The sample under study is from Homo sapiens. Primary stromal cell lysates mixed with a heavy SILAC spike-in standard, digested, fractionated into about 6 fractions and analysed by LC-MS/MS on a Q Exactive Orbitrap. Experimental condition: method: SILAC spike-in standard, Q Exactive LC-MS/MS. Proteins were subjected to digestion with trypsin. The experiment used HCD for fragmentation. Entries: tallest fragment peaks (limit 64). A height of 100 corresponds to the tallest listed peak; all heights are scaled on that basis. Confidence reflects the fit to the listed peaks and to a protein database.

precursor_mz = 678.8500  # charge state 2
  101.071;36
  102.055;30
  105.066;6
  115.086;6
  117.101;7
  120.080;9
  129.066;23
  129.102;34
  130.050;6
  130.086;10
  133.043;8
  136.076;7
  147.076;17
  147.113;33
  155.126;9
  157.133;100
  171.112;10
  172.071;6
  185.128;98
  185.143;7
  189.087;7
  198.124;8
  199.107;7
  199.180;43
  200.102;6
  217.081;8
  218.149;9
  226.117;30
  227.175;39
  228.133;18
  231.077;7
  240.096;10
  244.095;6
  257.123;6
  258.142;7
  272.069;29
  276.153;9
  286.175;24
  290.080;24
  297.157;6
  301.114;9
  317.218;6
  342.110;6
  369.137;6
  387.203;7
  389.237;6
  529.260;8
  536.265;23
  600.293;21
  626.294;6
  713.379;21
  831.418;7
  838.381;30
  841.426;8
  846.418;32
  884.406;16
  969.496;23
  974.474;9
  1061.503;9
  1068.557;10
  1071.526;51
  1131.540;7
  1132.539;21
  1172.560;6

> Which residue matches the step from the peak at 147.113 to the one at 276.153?
Spacing 129.040 -> glutamine (Q) with deamidation, residue mass 129.043.

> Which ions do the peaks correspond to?
* 157.133 = a2
* 185.128 = b2
* 1071.526 = y9
* 101.071 = imm Q
* 129.102 = y1-H2O
* 147.113 = y1
* 846.418 = y7
* 102.055 = imm E
* 286.175 = b3
* 536.265 = y9^2
* 130.086 = y1-NH3
* 974.474 = y8
* 276.153 = y2
* 258.142 = y2-H2O
* 1172.560 = y10
* 389.237 = y3
* 297.157 = internal PQA

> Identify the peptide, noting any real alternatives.
AITPQAQEELQ(deam)K
Assignment confidence: fairly confident
Could also be: -

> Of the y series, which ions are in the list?
y1, y2, y3, y7, y8, y9 and y10.

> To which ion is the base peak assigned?
At m/z 157.133: a2, corresponding to the first 2 residues (AI), charge 1+, minus CO.